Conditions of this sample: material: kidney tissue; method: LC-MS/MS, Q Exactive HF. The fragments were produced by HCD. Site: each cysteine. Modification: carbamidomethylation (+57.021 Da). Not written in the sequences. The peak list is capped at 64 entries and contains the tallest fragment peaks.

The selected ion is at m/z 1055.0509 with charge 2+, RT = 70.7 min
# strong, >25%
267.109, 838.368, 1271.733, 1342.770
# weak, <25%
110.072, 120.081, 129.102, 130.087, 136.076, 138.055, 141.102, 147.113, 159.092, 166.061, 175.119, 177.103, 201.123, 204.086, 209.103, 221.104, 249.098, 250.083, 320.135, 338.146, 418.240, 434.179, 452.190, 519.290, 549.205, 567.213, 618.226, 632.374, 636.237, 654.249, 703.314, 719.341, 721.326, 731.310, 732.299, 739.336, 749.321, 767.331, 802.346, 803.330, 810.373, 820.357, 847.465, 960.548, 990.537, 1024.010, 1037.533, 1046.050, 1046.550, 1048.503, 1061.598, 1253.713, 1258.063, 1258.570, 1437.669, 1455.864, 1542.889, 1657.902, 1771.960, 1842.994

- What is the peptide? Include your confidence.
  EHANDSLAPITLNTITAATR - 99%

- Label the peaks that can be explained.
  110.072: imm. H
175.119: y1
201.123: internal SL
209.103: internal HA
249.098: b2-H2O
267.109: b2
320.135: b3-H2O
338.146: b3
418.240: y4
434.179: b4-H2O
452.190: b4
519.290: y5
549.205: b5-H2O
567.213: b5
632.374: y6
636.237: b6-H2O
654.249: b6
739.336: a7
749.321: b7-H2O
767.331: b7
810.373: a8
820.357: b8-H2O
838.368: b8
847.465: y8
960.548: y9
990.537: y19 2+
1046.050: prec-H2O 2+
1046.550: prec-H2O 2+ M+1
1048.503: b10
1061.598: y10
1253.713: y12-H2O
1271.733: y12
1342.770: y13
1455.864: y14
1542.889: y15
1657.902: y16
1771.960: y17
1842.994: y18

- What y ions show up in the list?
  y1, y4, y5, y6, y8, y9, y10, y12, y13, y14, y15, y16, y17, y18 and y19.

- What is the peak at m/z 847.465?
  Peak m/z 847.465 -> y8: the last 8 residues (NTITAATR), charge 1+.

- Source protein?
  Electron transfer flavoprotein subunit alpha, mitochondrial (ETFA, P13804), residues 27 to 46.

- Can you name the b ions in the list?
  b2, b3, b4, b5, b6, b7, b8 and b10.